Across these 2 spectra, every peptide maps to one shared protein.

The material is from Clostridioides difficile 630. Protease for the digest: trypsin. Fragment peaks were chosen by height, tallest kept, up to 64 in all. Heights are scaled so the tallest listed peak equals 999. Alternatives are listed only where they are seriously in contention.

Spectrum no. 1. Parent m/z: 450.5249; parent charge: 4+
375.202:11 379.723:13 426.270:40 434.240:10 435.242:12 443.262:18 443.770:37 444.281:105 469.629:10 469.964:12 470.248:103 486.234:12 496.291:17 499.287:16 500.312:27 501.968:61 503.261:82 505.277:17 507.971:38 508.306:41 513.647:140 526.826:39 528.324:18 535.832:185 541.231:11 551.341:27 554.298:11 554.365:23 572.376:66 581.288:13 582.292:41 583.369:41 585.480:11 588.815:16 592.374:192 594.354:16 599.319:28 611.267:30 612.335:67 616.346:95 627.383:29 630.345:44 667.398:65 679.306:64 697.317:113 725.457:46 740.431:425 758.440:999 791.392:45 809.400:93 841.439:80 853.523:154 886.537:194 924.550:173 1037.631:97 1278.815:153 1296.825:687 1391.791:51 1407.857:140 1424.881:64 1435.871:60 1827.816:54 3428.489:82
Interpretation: FLNQLLALKGEKPSLK
Conf.: confident, 99%
Peak annotations: 375.202 [b3] | 379.723 [y7 2+] | 426.270 [y4-H2O] | 443.262 [internal KGEK] | 443.770 [y8 2+] | 444.281 [y4] | 486.234 [b4-NH3] | 500.312 [y9 2+] | 503.261 [b4] | 513.647 [y14 3+] | 526.826 [y10-H2O 2+] | 535.832 [y10 2+] | 551.341 [y15 3+] | 554.365 [y5-H2O] | 572.376 [y5] | 583.369 [y11-H2O 2+] | 592.374 [y11 2+] | 599.319 [b5-NH3] | 616.346 [b5] | 740.431 [y7-H2O] | 758.440 [y7] | 886.537 [y8] | 1278.815 [y12-H2O] | 1296.825 [y12] | 1407.857 [y13-NH3] | 1424.881 [y13]

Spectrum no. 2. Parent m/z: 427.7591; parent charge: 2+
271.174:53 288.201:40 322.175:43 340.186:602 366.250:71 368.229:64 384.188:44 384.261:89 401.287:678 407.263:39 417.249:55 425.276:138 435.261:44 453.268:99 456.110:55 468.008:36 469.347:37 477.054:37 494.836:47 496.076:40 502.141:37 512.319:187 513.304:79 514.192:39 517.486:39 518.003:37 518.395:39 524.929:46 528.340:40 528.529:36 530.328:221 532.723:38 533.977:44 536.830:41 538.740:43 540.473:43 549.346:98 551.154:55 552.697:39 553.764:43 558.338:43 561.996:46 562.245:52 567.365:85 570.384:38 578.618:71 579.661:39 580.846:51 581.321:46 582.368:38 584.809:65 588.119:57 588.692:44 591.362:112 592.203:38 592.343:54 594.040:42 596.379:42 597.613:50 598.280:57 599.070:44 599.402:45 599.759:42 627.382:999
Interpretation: NIPEILR
Conf.: probable, 95%
Peak annotations: 271.174 [y2-NH3] | 288.201 [y2] | 322.175 [internal IPE-H2O] | 340.186 [internal IPE] | 384.261 [y3-NH3] | 401.287 [y3] | 453.268 [internal IPEI] | 512.319 [y4-H2O] | 513.304 [y4-NH3] | 530.328 [y4] | 627.382 [y5]

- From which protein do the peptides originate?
  Peroxiredoxin (cotE, Q18BV5).

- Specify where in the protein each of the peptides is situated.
  NIPEILR (150-156), FLNQLLALKGEKPSLK (422-437).

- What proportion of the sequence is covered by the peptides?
  Covered residues: 23/712 (3%).